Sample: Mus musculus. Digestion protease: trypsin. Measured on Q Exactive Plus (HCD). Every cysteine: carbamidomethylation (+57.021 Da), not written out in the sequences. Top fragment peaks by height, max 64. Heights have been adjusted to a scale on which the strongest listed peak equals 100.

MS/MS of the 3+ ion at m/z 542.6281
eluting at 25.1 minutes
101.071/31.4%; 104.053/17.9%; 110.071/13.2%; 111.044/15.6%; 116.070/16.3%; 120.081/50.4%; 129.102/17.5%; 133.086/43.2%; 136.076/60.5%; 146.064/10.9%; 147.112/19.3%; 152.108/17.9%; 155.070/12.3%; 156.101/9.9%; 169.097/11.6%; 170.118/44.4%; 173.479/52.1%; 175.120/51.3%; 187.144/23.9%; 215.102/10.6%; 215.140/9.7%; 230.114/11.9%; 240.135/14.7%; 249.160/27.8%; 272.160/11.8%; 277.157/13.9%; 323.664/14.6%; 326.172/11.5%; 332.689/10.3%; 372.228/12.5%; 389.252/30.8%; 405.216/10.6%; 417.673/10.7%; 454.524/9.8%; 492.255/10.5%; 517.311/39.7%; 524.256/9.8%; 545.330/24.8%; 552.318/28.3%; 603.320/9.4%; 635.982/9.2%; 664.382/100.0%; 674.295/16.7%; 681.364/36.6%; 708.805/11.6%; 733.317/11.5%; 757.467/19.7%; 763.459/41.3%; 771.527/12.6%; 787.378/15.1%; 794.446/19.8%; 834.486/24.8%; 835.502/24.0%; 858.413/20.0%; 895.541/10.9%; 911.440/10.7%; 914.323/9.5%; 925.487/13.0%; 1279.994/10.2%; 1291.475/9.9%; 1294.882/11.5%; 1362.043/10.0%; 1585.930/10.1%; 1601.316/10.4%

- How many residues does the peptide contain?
  A total of 13 residues.

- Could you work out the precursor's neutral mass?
  1624.862 Da, calculated as (m/z − 1.00728) × 3.

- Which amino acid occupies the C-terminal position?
  Arginine, R.

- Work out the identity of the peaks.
  y1	175.120
y2	389.252
y3	517.311
y4	664.382
y4++	332.689
y5	763.459
y6	834.486
b2	277.157
b3	405.216
b4	492.255
y2-NH3	372.228
a2	249.160
Imm-Q	101.071
Imm-F	120.081
Imm-Y	136.076

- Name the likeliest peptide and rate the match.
  LYQSATQAVFQK[+86.0368]R
Chance of being right: 90%